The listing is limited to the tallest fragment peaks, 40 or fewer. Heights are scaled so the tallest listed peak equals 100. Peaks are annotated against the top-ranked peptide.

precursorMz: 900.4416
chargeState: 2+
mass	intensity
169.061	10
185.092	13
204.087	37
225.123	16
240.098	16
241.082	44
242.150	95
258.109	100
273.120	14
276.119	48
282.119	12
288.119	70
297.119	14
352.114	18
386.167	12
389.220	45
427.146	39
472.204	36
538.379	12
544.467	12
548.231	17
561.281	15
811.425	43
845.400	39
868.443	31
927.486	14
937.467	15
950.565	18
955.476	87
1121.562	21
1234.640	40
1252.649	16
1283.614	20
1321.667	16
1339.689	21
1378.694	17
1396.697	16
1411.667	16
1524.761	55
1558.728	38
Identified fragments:
* 276.119 = y2
* 548.231 = y5
* 845.400 = y8
* 1411.667 = y13
* 1558.728 = y14
* 242.150 = b2
* 389.220 = b3
* 811.425 = b6
* 868.443 = b7
* 955.476 = b8
* 1252.649 = b11
* 1339.689 = b12
* 1396.697 = b13
* 1524.761 = b14
* 258.109 = y2-H2O
* 386.167 = y3-H2O
* 225.123 = b2-NH3
* 937.467 = b8-H2O
* 1121.562 = b10-H2O
* 561.281 = b10-H2O²⁺
* 1234.640 = b11-H2O
* 1321.667 = b12-H2O
* 1378.694 = b13-H2O
* 927.486 = a8
* 185.092 = int SP
* 273.120 = int SGQ
* 282.119 = int HGS
Proposed peptides:
1. LQFVWHGSPSLSGQQE (almost certain, 99%)
Mods: none
Elemental formula: C81H118N22O25
Calculated mass: 1798.8638 Da
Precursor mass error: +2.7 ppm
Cleavages seen: 9 of 15
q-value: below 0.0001
Protein: Epididymis-specific alpha-mannosidase (Man2b2, O54782)
Protein positions: 190-205
Taxon: Mus musculus
Residues whose order the peaks leave open: L1-Q2, V4-H6, P9-L11, Q15-E16

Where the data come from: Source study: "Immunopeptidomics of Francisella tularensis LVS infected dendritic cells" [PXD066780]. No protease step here; the peptides were measured undigested. MS/MS acquired on Q Exactive.